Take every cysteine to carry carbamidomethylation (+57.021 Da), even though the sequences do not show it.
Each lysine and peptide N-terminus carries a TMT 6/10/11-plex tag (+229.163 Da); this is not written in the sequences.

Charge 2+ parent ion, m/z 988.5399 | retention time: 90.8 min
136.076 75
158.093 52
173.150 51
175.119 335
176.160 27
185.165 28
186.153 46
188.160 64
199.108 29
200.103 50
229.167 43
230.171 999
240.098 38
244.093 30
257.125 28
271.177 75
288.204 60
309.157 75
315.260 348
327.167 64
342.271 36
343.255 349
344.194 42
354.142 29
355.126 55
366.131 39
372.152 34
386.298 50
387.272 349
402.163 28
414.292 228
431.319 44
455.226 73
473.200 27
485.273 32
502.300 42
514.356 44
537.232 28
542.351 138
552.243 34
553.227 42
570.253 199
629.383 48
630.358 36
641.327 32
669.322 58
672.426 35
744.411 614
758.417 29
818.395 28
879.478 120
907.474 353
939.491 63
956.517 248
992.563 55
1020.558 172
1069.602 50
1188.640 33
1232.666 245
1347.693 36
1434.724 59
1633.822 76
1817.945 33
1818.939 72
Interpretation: IAQSDYIPTQQDVLR (confidence 0.99)
PTMs: only the fixed ones
Calculated monoisotopic mass: 1975.0577 Da
Error: +3.8 ppm
Matched intensity: 88%
Source protein: Guanine nucleotide-binding protein G(i) subunit alpha-2 (Gnai2, P08752)
Residues: 163-177
Peak annotations: 136.076 imm Y; 158.093 y_1-NH3; 175.119 y_1; 199.108 internal PT; 200.103 internal AQ; 230.171 cleaved tag; 244.093 internal QD; 257.125 internal QQ; 271.177 y_2-NH3; 288.204 y_2; 309.157 internal PTQ-H2O; 315.260 a_1; 327.167 internal PTQ; 343.255 b_1; 366.131 internal SDY; 372.152 internal QQD; 386.298 a_2; 387.272 y_3; 402.163 internal AQSD; 414.292 b_2; 455.226 internal PTQQ; 473.200 internal TQQD; 485.273 y_4-NH3; 502.300 y_4; 514.356 a_3; 542.351 b_3; 570.253 internal PTQQD; 629.383 b_4; 630.358 y_5; 669.322 internal PTQQDV; 744.411 b_5; 758.417 y_6; 879.478 a_6; 907.474 b_6; 939.491 y_8-NH3; 956.517 y_8; 992.563 a_7; 1020.558 b_7; 1069.602 y_9; 1232.666 y_10; 1347.693 y_11; 1434.724 y_12; 1633.822 y_14

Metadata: Sample origin: Mus musculus. Sample conditions: material: spinal cord, Triton X-100 insoluble fraction; extract: 0.5% Triton X-100 insoluble fraction. Digestion: trypsin. For these measurements the instrument was Orbitrap Fusion Lumos.